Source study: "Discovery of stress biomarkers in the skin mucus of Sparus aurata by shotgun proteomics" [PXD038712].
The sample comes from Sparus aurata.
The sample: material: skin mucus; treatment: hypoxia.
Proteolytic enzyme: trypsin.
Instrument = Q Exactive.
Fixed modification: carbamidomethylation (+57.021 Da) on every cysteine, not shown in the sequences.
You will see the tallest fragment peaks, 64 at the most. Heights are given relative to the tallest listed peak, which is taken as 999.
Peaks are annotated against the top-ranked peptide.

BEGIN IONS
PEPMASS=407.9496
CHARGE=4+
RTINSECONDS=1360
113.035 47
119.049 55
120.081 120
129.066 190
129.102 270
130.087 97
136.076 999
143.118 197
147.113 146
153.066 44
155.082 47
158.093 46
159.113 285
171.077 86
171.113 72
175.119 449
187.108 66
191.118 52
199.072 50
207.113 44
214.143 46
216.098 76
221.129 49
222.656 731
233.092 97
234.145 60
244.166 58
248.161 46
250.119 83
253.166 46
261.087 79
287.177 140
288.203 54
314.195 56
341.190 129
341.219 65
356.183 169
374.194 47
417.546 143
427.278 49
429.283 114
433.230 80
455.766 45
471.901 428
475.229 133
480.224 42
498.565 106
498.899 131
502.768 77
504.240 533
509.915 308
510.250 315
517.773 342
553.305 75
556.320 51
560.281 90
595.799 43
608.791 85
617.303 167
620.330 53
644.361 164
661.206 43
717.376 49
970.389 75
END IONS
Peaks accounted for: 175.119: y1 | 222.656: y3++ | 287.177: y4++ | 433.230: y6++ | 341.190: y7+++ | 417.546: y9+++ | 471.901: y10+++ | 509.915: y11+++ | 216.098: b2 | 158.093: y1-NH3 | 314.195: y2-NH3 | 427.278: y3-NH3 | 214.143: y3-NH3++ | 556.320: y4-NH3 | 502.768: y7-NH3++ | 560.281: y8-NH3++ | 617.303: y9-NH3++ | 199.072: b2-NH3 | 136.076: imm. Y | 510.250: y11+++ isotope
What it could be:
* TNYNDRYEEIRR, 99%
PTMs: none; Calculated monoisotopic mass: 1627.7703 Da; Backbone bonds with an ion: 8 of 11; Source protein: 60S ribosomal protein L7a (RPL7A, A0A671W8S7); Position in protein: 224-235; Taxon: Sparus aurata